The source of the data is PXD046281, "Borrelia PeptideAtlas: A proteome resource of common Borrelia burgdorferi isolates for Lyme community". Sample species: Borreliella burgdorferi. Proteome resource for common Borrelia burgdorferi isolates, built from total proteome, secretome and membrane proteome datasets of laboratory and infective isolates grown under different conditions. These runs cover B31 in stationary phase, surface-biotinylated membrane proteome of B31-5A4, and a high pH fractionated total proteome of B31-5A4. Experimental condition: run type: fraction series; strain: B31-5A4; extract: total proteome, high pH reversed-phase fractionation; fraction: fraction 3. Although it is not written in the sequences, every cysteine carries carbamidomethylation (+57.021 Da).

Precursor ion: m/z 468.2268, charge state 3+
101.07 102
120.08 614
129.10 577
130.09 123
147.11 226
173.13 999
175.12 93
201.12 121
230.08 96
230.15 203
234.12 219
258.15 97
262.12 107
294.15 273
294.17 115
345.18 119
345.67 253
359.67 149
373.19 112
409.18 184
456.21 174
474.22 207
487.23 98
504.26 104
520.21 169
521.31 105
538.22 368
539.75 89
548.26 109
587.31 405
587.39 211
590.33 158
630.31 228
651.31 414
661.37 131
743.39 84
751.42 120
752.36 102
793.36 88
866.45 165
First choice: NFKNFTLEDM(+15.99)K
Confidence: very high, 99%
Mods: oxidation on M10
Formula: C62H95N15O20S
Assigned peaks:
101.07 102 unassigned
120.08 614 imm(F)
129.10 577 y1-18
130.09 123 y1-17
147.11 226 y1
173.13 999 unassigned
175.12 93 unassigned
201.12 121 unassigned
230.08 96 unassigned
230.15 203 y2-64
234.12 219 a2
258.15 97 unassigned
262.12 107 b2
294.15 273 y2
294.17 115 unassigned
345.18 119 y3-64
345.67 253 unassigned
359.67 149 unassigned
373.19 112 b3-17
409.18 184 y3
456.21 174 unassigned
474.22 207 y4-64
487.23 98 b4-17
504.26 104 b4
520.21 169 y4-18
521.31 105 unassigned
538.22 368 y4
539.75 89 unassigned
548.26 109 unassigned
587.31 405 y5-64
587.39 211 unassigned
590.33 158 unassigned
630.31 228 unassigned
651.31 414 unassigned
661.37 131 unassigned
743.39 84 unassigned
751.42 120 unassigned
752.36 102 unassigned
793.36 88 unassigned
866.45 165 unassigned